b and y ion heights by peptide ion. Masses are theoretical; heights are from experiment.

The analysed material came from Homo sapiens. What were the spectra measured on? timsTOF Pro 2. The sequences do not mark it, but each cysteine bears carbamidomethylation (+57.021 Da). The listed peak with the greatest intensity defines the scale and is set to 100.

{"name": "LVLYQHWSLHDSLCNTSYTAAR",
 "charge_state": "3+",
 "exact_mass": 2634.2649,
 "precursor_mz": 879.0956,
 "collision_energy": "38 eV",
 "msms": [[1358.600, 9.1, "y12"], [1243.574, 50.4, "y11"], [1212.063, 100.0, "y20++"], [1195.565, 56.2, "b20++"], [1156.542, 65.3, "y10"], [1073.990, 36.4, "y18++"], [1043.458, 46.3, "y9"], [941.431, 84.3, "y16++"], [883.427, 57.0, "y8"], [876.930, 86.8, "b14++"], [796.915, 76.9, "b13++"], [769.384, 28.1, "y7"], [754.425, 57.9, "b6"], [740.373, 95.8, "b12++"], [668.336, 58.7, "y6"], [578.774, 92.6, "y10++"]]}

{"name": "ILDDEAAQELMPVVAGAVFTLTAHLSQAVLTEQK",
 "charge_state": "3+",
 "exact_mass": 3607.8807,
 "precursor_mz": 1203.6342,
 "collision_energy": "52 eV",
 "msms": [[1634.350, 31.8, "y31++"], [1441.278, 23.4, "y27++"], [1425.770, 4.7, "y13"], [1377.249, 19.8, "y26++"], [1312.728, 42.7, "y25++"], [1256.186, 100.0, "y24++"], [1229.572, 12.0, "b11"], [1190.665, 45.8, "y23++"], [1098.531, 42.7, "b10"], [985.447, 14.1, "b9"], [856.405, 29.7, "b8"], [788.451, 38.0, "y7"], [728.346, 32.8, "b7"], [657.309, 69.8, "b6"], [618.346, 32.8, "y5"], [586.272, 39.1, "b5"], [457.229, 39.6, "b4"]]}

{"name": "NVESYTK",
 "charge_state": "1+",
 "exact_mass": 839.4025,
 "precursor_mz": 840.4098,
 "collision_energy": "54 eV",
 "msms": [[726.367, 38.7, "y6"], [694.304, 76.7, "b6"], [627.298, 100.0, "y5"], [593.257, 42.0, "b5"], [498.256, 40.7, "y4"], [430.193, 36.7, "b4"], [411.224, 32.0, "y3"], [343.161, 58.0, "b3"]]}

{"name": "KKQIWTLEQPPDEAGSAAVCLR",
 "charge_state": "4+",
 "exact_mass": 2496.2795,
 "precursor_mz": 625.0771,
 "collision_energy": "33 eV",
 "msms": [[1342.642, 35.0, "y13"], [1245.589, 23.3, "y12"], [1155.652, 46.1, "b9"], [1033.510, 23.3, "y10"], [1027.594, 20.6, "b8"], [904.963, 41.1, "b16++"], [904.467, 27.8, "y9"], [898.551, 33.9, "b7"], [861.446, 58.9, "b15++"], [833.430, 58.3, "y8"], [832.936, 43.9, "b14++"], [800.375, 43.9, "y15++"], [797.417, 48.9, "b13++"], [785.467, 100.0, "b6"], [776.408, 43.9, "y7"], [689.376, 60.5, "y6"], [684.419, 63.3, "b5"], [675.382, 27.2, "b11++"], [671.825, 87.8, "y13++"], [626.856, 32.2, "b10++"], [623.298, 72.2, "y12++"], [618.339, 79.4, "y5"], [578.330, 53.3, "b9++"], [547.302, 79.4, "y4"], [517.258, 33.9, "y10++"], [498.340, 36.1, "b4"], [448.234, 5.6, "y3"], [385.256, 5.0, "b3"], [342.713, 48.9, "b5++"], [193.132, 5.0, "b3++"]]}

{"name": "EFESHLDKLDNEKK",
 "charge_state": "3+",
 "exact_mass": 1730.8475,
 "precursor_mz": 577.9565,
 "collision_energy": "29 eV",
 "msms": [[989.526, 32.3, "y8"], [801.910, 58.4, "y13++"], [793.378, 28.0, "b13++"], [743.336, 49.7, "b6"], [728.376, 73.3, "y12++"], [663.854, 67.7, "y11++"], [633.320, 42.2, "y5"], [630.252, 32.3, "b5"], [620.338, 100.0, "y10++"], [551.809, 63.3, "y9++"], [495.267, 69.6, "y8++"], [406.161, 90.0, "b3"], [277.118, 29.2, "b2"]]}

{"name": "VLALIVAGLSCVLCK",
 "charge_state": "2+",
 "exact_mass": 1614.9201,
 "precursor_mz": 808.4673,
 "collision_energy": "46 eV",
 "msms": [[1219.654, 15.4, "y11"], [1106.570, 86.1, "y10"], [1007.501, 40.8, "y9"], [936.464, 58.4, "y8"], [766.359, 7.7, "y6"], [679.327, 65.4, "y5"], [609.433, 46.9, "b6"], [307.143, 56.2, "y2"], [284.197, 100.0, "b3"]]}

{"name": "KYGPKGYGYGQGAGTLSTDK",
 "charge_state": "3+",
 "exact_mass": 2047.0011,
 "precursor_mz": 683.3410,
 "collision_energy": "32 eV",
 "msms": [[1256.606, 9.2, "b12"], [1197.575, 42.5, "y12"], [1034.511, 25.0, "y11"], [1014.504, 40.4, "b9"], [977.490, 21.7, "y10"], [960.460, 26.2, "y19++"], [851.441, 36.7, "b8"], [850.418, 14.6, "y17++"], [849.431, 67.5, "y9"], [794.420, 35.0, "b7"], [792.410, 24.2, "y8"], [743.360, 43.8, "b15++"], [721.373, 100.0, "y7"], [664.351, 35.4, "y6"], [628.807, 30.0, "b12++"], [627.802, 53.3, "y13++"], [600.296, 45.4, "b11++"], [517.759, 36.7, "y11++"], [507.756, 25.8, "b9++"], [489.249, 3.8, "y10++"], [450.219, 52.1, "y4"]]}